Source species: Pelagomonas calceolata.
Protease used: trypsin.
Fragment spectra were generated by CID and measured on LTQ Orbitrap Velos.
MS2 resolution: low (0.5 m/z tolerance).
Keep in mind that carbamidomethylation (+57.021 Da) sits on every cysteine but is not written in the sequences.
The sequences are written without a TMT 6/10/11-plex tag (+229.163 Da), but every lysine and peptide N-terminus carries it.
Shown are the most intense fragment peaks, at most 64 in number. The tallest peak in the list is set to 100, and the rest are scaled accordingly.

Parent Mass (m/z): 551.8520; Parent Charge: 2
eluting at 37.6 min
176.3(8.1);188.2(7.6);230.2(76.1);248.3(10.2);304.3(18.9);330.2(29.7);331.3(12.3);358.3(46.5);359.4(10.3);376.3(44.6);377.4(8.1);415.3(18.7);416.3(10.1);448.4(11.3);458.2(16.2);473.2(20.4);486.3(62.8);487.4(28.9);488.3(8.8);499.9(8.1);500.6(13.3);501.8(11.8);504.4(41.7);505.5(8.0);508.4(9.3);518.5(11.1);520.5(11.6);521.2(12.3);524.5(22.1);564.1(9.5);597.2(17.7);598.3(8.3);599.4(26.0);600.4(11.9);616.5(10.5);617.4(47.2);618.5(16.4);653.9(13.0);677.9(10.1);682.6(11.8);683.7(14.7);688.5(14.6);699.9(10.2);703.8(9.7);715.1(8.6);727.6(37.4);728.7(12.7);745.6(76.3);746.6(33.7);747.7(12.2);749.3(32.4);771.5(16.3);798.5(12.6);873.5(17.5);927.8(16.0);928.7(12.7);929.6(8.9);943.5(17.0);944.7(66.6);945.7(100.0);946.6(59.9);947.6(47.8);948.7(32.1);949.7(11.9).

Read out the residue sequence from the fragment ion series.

With a charge of 2+, the precursor at m/z 551.8520 amounts to 1101.689 Da as a neutral molecule.

y ions, from the C-terminus, starting at water plus a proton (19.018):
y1 376.3: +357.3 = K(+229.16)
y2 504.4: +128.1 = Q
y3 617.4: +113.0 = L/I
y4 688.5: +71.1 = A
y5 745.6: +57.1 = G
Step from the final y ion to the whole peptide (MH+): 357.1 = tentatively Q, or A + G, after taking off the terminal +229.16, order unknown

From the N-terminus, the b series, with one proton (1.007) as its origin:
b(n) 358.3: +357.3 = tentatively Q, or A + G, after taking off the terminal +229.16, order unknown
b(n) 415.3: +57.0 = G
b(n) 486.3: +71.0 = A
Delta (MH+ - H2O - last b): 598.4 = an unread stretch

So far the sequence reads <357.3>GALQK, with masses in place of the unread parts. L = Leu or Ile.

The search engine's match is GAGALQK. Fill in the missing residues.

357.3: (tmt)-GA, 357.222 by calculation
Its calculated mass is 1101.691 Da, and the precursor gives 1101.689.

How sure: very high, 98%
Fragment assignments:
745.6 → y_5+
486.3 → b_4+
617.4 → y_3+
358.3 → b_2+
376.3 → y_1+
504.4 → y_2+
746.6 → y_5+ 13C
330.2 → a_2+
599.4 → b_5+ or y_3-H2O+
415.3 → b_3+
618.5 → y_3+ 13C
688.5 → y_4+
359.4 → b_2+ 13C
377.4 → y_1+ 13C
505.5 → y_2+ 13C